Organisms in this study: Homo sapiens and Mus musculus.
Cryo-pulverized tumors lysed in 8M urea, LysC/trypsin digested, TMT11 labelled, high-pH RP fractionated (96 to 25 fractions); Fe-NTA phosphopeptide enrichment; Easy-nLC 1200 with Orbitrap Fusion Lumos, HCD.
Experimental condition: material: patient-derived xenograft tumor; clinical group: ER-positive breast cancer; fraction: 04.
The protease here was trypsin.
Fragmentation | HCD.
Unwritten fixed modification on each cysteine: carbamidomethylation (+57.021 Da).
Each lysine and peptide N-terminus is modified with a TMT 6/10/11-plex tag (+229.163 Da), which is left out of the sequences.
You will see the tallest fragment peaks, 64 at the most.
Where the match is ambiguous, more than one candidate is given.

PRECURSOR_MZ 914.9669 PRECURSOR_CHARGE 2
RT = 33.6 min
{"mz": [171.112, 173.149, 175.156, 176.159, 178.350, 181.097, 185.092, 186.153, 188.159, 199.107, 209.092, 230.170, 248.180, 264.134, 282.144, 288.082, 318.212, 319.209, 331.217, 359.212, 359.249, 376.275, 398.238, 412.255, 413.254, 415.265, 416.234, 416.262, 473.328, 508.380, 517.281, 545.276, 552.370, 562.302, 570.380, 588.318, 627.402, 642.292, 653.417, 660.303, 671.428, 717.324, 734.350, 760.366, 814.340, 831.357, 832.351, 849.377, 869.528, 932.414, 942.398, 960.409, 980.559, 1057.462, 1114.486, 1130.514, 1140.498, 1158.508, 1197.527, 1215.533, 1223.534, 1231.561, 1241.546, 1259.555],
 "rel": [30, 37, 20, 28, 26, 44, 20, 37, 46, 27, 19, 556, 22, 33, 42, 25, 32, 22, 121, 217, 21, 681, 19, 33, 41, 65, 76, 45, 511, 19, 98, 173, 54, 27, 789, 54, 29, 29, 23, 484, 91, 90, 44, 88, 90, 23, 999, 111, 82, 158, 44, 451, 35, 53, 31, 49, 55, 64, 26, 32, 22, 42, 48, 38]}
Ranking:
1. EGEDGDQPTTPPK - high, 99%
PTMs: only the fixed ones | Elemental formula: C72[13C]8H127N17[15N]2O29 | Calculated monoisotopic mass: 1827.9256 Da | Error: -3.5 ppm | Matched intensity: 85% | Bonds covered: 12 of 12 | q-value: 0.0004 | Species: Homo sapiens | Precursor neutral mass: 1827.919 Da
Annotated peaks: int. PT-CO = 171.112 | int. PT-H2O = 181.097 | int. PT = 199.107 | tag ion = 230.170 | int. DGD = 288.082 | a1 = 331.217 | b1 = 359.212 | y1-NH3 = 359.249 | y1 = 376.275 | b2 = 416.234 | y2 = 473.328 | a3 = 517.281 | b3 = 545.276 | y3-H2O = 552.370 | y3 = 570.380 | b4-H2O = 642.292 | y4-H2O = 653.417 | b4 = 660.303 | y4 = 671.428 | b5 = 717.324 | b6-H2O = 814.340 | b6 = 832.351 | y6 = 869.528 | a7 = 932.414 | b7-H2O = 942.398 | b7 = 960.409 | y7-NH3 = 980.559 | b8 = 1057.462 | a9 = 1130.514 | b9-H2O = 1140.498 | b9 = 1158.508 | a10 = 1231.561 | b10-H2O = 1241.546 | b10 = 1259.555